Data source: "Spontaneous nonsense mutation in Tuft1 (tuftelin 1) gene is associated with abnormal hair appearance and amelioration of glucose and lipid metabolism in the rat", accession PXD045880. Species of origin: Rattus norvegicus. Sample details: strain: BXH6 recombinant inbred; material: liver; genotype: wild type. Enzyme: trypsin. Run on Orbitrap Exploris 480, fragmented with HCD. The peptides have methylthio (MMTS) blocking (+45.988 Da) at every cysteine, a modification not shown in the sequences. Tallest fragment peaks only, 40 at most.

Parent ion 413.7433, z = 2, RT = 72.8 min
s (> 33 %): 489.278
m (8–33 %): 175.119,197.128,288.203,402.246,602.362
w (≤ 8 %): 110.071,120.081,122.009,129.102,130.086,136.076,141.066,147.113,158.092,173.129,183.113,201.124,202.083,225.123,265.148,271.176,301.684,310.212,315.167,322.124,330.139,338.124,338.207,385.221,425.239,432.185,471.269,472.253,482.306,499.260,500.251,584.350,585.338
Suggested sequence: (pyro)-QLISNIR - more likely than not; or (pyro)-QLLSNIR - less likely
I/L variants: identical fragment masses.
Measured neutral mass: 825.472 Da
Identified fragments under the best match:
y1-NH3: 158.092
int IS-CO: 173.129
y1: 175.119
int IS-H2O: 183.113
a2: 197.128
int IS: 201.124
int SN: 202.083
b2: 225.123
y2-NH3: 271.176
y2: 288.203
y5(2+): 301.684
a3: 310.212
int ISN: 315.167
b3: 338.207
y3-NH3: 385.221
y3: 402.246
b4: 425.239
y4-H2O: 471.269
y4-NH3: 472.253
y4: 489.278
y5-H2O: 584.350
y5-NH3: 585.338
y5: 602.362